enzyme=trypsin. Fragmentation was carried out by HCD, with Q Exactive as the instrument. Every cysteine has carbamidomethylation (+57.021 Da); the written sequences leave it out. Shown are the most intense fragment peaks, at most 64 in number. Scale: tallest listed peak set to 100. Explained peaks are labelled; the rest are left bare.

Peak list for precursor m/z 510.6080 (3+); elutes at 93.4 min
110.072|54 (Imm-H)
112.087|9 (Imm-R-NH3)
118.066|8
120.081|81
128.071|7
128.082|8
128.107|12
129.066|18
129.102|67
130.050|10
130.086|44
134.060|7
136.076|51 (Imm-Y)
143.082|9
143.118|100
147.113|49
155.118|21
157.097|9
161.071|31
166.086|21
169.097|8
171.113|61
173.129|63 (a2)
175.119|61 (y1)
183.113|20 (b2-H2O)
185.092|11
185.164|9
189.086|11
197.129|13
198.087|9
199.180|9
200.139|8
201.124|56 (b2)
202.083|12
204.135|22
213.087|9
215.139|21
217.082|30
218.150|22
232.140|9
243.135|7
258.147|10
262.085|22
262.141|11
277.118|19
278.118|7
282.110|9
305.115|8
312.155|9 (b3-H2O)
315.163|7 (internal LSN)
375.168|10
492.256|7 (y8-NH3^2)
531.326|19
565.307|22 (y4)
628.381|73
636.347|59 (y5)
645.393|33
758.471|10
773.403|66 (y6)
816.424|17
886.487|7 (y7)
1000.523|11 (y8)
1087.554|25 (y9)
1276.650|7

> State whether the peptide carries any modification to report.
No, nothing to report.

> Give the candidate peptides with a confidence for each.
LSELSNLHAYNLR 0.99

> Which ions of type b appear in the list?
b2.

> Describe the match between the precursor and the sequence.
The m/z should be 510.6072 in theory, so the error is +1.6 ppm.

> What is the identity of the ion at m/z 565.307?
Ion: y4. m/z: 565.307. Corresponds to the last 4 residues (YNLR), charge 1+.

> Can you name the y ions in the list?
y1, y4, y5, y6, y7, y8 and y9.